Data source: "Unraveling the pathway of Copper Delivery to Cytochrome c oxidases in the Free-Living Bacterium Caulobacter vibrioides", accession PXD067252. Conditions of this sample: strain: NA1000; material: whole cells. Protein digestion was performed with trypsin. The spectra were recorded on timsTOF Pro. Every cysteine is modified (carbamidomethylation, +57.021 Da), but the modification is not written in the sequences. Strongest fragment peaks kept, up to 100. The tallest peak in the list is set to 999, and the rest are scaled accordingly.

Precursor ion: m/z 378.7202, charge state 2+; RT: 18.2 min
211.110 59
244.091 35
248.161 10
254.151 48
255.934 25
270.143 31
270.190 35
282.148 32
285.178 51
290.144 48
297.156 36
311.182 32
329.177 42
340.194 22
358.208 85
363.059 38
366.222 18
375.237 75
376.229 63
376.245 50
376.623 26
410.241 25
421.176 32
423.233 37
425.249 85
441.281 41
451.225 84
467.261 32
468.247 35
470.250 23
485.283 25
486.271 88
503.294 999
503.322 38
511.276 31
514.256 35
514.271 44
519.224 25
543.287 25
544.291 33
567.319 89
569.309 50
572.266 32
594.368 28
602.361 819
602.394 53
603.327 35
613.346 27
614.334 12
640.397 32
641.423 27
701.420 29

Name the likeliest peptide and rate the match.
GPVQSLR - probable, 85%

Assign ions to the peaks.
* 503.294 = y4
* 602.361 = y5
* 486.271 = y4-NH3
* 358.208 = y3-NH3
* 451.225 = b5-H2O
* 375.237 = y3
* 254.151 = b3
* 270.190 = y2-H2O
* 485.283 = y4-H2O

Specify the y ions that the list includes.
y3, y4 and y5.